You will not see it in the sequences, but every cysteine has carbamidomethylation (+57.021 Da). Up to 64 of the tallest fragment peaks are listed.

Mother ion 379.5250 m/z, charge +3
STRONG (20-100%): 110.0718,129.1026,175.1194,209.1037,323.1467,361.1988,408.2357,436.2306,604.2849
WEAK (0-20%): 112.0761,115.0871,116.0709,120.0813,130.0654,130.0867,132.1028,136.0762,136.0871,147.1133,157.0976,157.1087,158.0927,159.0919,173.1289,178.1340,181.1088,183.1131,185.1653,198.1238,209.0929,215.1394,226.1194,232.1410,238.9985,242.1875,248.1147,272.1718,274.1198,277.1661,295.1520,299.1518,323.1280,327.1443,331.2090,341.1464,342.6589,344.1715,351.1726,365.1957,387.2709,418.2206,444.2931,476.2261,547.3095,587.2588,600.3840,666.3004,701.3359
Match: HAGGLPQDWR, probability 0.99
Mods: none
Molecular formula: C50H73N17O14
Calculated mass: 1135.5523 Da
Share of listed intensity explained: 71%
Cleavages seen: 7 of 9
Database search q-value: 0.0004
From protein: Mucin-5AC (MUC5AC, P98088)
Position in protein: 320-329
Taxon: Homo sapiens
Peptide ends: one end was not made by the enzyme
Matched peaks: Imm-H = 110.0718, y1-H2O = 157.1087, y1-NH3 = 158.0927, Imm-W = 159.0919, y1 = 175.1194, a2 = 181.1088, int. PQ-CO = 198.1238, b2 = 209.1037, int. PQ = 226.1194, b3-H2O = 248.1147, a4 = 295.1520, b4 = 323.1467, int. PQD = 341.1464, y5-NH3++ = 342.6589, y2-NH3 = 344.1715, y5++ = 351.1726, y2 = 361.1988, a5 = 408.2357, b5-H2O = 418.2206, b5 = 436.2306, y3 = 476.2261, y4-NH3 = 587.2588, y4 = 604.2849, y5 = 701.3359

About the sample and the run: In terms of species, the sample is from Homo sapiens. The study asks whether elexacaftor/tezacaftor/ivacaftor (ETI) modulator therapy shifts the cystic fibrosis sputum proteome toward health. Sputum from people with cystic fibrosis was sampled before and after starting ETI and compared with sputum from healthy volunteers and with repeat samples from patients not eligible for ETI, using label-free proteomics. Experimental condition: material: sputum. Enzyme: trypsin. Source instrument: Q Exactive HF.